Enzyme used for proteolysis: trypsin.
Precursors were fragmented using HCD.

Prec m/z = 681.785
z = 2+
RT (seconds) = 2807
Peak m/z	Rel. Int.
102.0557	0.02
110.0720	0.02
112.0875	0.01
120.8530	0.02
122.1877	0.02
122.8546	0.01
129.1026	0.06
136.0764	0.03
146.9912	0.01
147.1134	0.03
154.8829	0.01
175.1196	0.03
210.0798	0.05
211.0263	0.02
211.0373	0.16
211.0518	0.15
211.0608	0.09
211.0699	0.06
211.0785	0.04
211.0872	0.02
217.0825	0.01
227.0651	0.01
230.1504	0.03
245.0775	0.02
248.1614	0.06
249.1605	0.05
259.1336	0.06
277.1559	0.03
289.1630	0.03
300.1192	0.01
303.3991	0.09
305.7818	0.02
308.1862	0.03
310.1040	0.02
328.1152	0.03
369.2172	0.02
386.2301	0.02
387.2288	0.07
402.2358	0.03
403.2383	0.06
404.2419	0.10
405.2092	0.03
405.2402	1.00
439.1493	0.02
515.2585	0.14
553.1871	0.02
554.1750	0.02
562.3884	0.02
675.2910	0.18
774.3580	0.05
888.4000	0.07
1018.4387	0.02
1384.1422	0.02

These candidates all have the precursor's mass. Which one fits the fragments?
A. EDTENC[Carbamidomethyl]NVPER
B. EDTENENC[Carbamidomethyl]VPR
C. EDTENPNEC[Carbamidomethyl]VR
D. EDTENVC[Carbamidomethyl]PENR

Which one? D, EDTENVC[Carbamidomethyl]PENR.

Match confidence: 99%
Fragment matches:
| m/z | ion |
|---|---|
| 102.06 | a1 |
| 112.09 | imm. R-NH3 |
| 175.12 | y1 |
| 217.08 | a2 |
| 227.07 | b2-H2O |
| 245.08 | b2 |
| 289.16 | y2 |
| 328.12 | b3-H2O |
| 515.26 | y4 |
| 675.29 | y5 |
| 774.36 | y6 |
| 888.40 | y7 |